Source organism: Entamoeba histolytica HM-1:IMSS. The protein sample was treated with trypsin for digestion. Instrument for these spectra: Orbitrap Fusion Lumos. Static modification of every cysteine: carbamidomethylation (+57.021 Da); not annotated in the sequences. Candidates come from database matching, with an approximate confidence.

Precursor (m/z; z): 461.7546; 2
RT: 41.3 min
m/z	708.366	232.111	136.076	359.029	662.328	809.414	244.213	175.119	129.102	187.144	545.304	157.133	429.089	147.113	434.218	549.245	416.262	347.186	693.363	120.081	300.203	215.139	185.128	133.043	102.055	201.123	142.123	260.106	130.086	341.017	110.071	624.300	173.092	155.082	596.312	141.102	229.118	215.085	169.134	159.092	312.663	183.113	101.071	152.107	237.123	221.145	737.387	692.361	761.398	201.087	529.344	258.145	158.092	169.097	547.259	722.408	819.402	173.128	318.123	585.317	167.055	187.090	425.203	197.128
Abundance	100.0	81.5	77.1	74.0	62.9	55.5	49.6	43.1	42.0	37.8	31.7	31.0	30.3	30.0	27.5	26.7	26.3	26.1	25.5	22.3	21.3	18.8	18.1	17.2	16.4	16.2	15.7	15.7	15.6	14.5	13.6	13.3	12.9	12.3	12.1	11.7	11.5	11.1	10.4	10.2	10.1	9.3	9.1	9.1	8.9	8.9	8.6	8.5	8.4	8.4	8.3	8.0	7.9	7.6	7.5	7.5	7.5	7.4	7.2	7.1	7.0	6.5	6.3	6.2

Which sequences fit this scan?
1) LTYEQIR 99%

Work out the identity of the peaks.
101.07 (immonium Q) | 102.06 (immonium E) | 136.08 (immonium Y) | 158.09 (y1-NH3) | 175.12 (y1) | 187.14 (a2) | 197.13 (b2-H2O) | 215.14 (b2) | 416.26 (y3) | 545.30 (y4) | 708.37 (y5) | 809.41 (y6)

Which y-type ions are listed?
y1, y3, y4, y5 and y6.

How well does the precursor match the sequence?
Since the calculated m/z is 461.7533, the error works out to +2.9 ppm.